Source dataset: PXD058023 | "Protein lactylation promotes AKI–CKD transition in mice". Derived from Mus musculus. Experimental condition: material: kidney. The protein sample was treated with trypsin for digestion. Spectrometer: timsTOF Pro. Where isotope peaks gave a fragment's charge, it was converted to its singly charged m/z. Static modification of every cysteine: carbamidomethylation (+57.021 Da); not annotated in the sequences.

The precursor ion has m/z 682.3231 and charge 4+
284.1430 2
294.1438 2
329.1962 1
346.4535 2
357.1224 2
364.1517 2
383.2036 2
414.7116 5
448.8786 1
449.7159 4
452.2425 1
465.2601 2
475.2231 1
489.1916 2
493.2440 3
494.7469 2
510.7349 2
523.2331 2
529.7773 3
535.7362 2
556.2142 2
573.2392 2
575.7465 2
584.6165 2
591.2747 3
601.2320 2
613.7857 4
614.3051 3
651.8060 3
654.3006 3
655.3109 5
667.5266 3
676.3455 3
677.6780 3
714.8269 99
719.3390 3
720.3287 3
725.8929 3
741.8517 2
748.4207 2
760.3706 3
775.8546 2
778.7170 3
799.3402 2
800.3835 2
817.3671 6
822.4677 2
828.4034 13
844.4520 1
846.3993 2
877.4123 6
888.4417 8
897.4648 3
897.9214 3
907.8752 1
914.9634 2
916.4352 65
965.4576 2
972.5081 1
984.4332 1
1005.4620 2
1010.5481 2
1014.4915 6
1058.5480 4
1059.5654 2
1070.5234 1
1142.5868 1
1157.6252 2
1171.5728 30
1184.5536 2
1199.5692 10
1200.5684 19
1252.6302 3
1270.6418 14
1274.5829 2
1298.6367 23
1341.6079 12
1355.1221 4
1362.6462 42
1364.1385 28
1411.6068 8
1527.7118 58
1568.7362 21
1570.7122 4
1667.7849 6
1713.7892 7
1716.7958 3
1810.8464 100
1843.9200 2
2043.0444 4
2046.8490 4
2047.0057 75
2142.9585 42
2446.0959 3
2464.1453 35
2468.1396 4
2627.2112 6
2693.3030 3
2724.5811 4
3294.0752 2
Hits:
1. VYMGHGGK(+86.04)PWVSDFNHPHYQAGR (0.40)
Neutral mass: 2725.263 Da
Peaks accounted for:
828.40 → y7
414.71 → y7++
1341.61 → y11
714.83 → y12++
1527.71 → y13
1713.79 → y14
1810.85 → y15
2464.15 → y21
2627.21 → y22
916.44 → b8
1199.57 → b10
1298.64 → b11
1411.61 → y12-NH3
449.72 → b8-H2O++
591.27 → b10-H2O++
741.85 → b13-H2O++
888.44 → a8
1171.57 → a10
1270.64 → a11
489.19 → int YMGH
654.30 → int PHYQAG